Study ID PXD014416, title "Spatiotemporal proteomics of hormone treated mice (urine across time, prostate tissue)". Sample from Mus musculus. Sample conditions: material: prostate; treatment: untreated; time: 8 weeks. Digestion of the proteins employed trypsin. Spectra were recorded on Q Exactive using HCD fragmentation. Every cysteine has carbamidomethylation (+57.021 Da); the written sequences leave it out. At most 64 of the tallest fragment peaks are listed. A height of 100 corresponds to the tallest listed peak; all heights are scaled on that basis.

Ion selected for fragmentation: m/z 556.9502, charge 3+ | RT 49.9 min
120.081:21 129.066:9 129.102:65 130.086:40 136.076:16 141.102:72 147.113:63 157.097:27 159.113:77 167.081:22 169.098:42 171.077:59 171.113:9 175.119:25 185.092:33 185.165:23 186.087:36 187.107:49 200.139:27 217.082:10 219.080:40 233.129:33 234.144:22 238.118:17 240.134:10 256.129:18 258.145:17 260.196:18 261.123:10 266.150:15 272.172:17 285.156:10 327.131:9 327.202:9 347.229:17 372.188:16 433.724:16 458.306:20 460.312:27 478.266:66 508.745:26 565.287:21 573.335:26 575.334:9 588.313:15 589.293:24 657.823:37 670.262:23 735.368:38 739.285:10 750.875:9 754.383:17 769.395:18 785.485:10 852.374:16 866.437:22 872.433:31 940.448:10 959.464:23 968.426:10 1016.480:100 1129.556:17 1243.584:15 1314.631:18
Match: APSVANIGSHCDLSLK - very high, 99%
Precursor error: -0.8 ppm
Intensity explained: 45%
Cleavages seen: 13 of 15
Source protein: Filamin-A (Flna, Q8BTM8)
Order taken from the database: A1-P2, A5-N6
Ions assigned:
ion	m/z
y(1)-H2O	129.102
y(1)-NH3	130.086
a(2)	141.102
y(1)	147.113
b(2)	169.098
b(3)-H2O	238.118
SVA-H2O internal	240.134
b(3)	256.129
SVA internal	258.145
y(2)	260.196
VAN internal	285.156
y(3)	347.229
SVAN internal	372.188
y(4)	460.312
y(9)++	508.745
y(10)++	565.287
y(5)	575.334
y(12)++	657.823
y(6)	735.368
y(14)++	750.875
y(7)	872.433
y(8)	959.464
y(9)	1016.480
y(10)	1129.556
y(12)	1314.631